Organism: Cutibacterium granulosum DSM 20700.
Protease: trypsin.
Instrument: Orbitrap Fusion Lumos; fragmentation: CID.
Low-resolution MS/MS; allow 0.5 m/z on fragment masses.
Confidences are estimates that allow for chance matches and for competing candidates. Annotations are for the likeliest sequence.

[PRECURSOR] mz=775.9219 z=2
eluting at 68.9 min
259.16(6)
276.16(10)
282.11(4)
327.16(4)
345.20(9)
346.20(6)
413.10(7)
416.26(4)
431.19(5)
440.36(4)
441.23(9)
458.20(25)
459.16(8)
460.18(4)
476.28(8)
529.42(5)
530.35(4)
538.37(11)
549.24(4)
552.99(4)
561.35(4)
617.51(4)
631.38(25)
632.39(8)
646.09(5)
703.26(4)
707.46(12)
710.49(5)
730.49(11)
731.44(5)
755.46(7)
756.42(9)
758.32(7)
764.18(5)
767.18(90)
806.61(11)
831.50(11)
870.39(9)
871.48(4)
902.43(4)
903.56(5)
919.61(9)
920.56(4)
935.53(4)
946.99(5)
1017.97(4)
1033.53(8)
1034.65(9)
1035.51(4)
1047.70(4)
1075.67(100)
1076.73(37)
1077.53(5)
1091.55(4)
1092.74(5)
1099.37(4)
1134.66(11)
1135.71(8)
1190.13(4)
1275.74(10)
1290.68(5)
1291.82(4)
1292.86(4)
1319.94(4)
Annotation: 416.26 (y4) | 530.35 (y5 +N) | 631.38 (y6 +T) | 730.49 (y7 +V) | 831.50 (y8 +T) | 1075.67 (y10 +PF) | 538.37 (y10++) | 1275.74 (y12 +SL) | 276.16 (b2 +QF) | 476.28 (b4 +SL) | 920.56 (b8) | 259.16 (b2-NH3) | 345.20 (b3-H2O) | 458.20 (b4-H2O) | 902.43 (b8-H2O) | 903.56 (b8-NH3) | 767.18 (precursor-H2O++) | 632.39 (y6 M+1) | 731.44 (y7 M+1) | 1076.73 (y10 M+1)
Best hit: QFSLPFTVTNLAGR
Estimated probability: 0.99
Could also be: -
Elemental formula: C71H111N19O20; Mass error: +2.6 ppm; Share of listed intensity explained: 61%; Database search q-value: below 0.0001; Order not shown by the fragments: Q1-F2, S3-L4, P5-F6, L11-R14